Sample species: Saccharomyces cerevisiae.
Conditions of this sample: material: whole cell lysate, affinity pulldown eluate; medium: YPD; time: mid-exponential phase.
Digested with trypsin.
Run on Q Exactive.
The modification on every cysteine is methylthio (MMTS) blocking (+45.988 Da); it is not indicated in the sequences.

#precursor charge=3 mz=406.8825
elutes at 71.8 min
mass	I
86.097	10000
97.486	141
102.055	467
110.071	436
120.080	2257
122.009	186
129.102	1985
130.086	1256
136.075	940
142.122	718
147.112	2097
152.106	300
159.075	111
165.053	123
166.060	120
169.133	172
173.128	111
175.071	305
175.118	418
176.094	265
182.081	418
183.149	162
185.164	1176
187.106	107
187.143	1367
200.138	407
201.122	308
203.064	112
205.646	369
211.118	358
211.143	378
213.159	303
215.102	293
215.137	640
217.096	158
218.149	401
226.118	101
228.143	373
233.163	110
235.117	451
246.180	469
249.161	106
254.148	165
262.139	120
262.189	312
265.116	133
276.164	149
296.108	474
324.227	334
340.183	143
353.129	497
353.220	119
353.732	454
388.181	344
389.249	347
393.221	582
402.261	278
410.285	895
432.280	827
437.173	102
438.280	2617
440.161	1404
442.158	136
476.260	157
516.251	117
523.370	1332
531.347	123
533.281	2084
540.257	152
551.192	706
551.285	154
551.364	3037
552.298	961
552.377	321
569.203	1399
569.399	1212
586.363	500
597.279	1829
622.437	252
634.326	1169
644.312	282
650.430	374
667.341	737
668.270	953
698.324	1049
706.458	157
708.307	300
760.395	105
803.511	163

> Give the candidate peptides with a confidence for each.
ARPILVESGCK
Conf.: high, 99%

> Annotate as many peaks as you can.
86.097 is imm. L/I | 102.055 is imm. E | 129.102 is y1-18 | 130.086 is y1-17 | 147.112 is y1 | 183.149 is int. PI-28 | 185.164 is int. LV-28 | 211.118 is b2-17 | 211.143 is int. PI | 213.159 is int. LV | 228.143 is b2 | 296.108 is y2 | 324.227 is int. PIL | 353.129 is y3 | 410.285 is a4 | 438.280 is b4 | 440.161 is y4 | 523.370 is a5 | 551.192 is y5-18 | 551.364 is b5 | 569.203 is y5 | 622.437 is a6 | 650.430 is b6 | 668.270 is y6

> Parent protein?
Sphingoid long chain base kinase 4 (LCB4, Q12246), residues 250 to 260.

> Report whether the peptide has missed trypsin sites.
None were missed.